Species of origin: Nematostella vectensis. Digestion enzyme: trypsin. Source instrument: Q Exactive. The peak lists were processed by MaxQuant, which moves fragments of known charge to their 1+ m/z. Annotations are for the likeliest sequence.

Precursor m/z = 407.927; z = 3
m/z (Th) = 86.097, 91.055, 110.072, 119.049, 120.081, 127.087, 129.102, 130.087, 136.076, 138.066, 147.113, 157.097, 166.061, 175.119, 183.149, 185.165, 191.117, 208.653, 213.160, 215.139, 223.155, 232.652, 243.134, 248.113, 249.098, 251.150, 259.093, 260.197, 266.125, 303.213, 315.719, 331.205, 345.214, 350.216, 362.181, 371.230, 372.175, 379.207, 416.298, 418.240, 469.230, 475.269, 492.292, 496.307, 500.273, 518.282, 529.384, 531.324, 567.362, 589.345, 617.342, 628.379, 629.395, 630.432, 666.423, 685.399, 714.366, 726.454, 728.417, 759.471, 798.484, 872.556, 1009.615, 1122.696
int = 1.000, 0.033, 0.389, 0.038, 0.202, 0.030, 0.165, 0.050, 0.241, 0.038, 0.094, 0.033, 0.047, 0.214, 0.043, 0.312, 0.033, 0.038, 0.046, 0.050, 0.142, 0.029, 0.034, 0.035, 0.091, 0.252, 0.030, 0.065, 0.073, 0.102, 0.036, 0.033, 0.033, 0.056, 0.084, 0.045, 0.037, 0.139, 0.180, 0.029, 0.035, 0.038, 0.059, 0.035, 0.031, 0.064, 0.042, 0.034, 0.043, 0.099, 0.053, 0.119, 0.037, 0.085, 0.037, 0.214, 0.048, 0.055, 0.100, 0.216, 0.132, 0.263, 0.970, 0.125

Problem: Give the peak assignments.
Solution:
175.119: y_1
303.213: y_2
416.298: y_3
208.653: y_3++
529.384: y_4
630.432: y_5
315.719: y_5++
759.471: y_6
872.556: y_7
1009.615: y_8
1122.696: y_9
213.160: b_2
350.216: b_3
371.230: y_6-H2O++
496.307: y_8-H2O++
185.165: a_2
215.139: internal TL
223.155: internal IH-CO
243.134: internal LE
251.150: internal IH
86.097: imm(L/I)
110.072: imm(H)

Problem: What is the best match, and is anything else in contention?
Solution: VIHLETLLKR (99%)

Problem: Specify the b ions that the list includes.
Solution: b2 and b3.